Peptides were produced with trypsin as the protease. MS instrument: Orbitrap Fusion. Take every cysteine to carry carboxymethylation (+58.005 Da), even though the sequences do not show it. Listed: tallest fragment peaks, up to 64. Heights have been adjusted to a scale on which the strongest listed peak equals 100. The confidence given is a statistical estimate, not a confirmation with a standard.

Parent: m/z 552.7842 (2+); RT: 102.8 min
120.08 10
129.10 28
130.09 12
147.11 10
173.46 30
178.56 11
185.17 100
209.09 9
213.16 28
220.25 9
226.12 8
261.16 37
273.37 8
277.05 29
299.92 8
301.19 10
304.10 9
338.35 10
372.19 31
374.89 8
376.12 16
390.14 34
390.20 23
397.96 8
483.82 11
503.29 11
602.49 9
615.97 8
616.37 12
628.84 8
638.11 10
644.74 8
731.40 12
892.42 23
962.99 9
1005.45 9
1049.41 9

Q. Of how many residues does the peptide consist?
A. The peptide has 9 residues.

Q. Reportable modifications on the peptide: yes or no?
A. No, none to report.

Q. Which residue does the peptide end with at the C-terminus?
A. Lysine, K.

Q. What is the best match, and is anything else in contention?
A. {"IVCDLIENK": 0.99}

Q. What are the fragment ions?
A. 147.11 y1 +K; 261.16 y2 +N; 390.20 y3 +E; 503.29 y4 +I; 616.37 y5 +L; 731.40 y6 +D; 892.42 y7 +C; 213.16 b2 +IV; 129.10 y1-H2O; 130.09 y1-NH3; 372.19 y3-H2O; 185.17 a2; 277.05 int(CD); 376.12 int(VCD); 390.14 int(CDL)

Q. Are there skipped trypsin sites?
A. It has none.

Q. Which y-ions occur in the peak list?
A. y1, y2, y3, y4, y5, y6 and y7.

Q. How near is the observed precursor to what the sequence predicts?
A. Computed m/z 552.7839, giving +0.5 ppm error.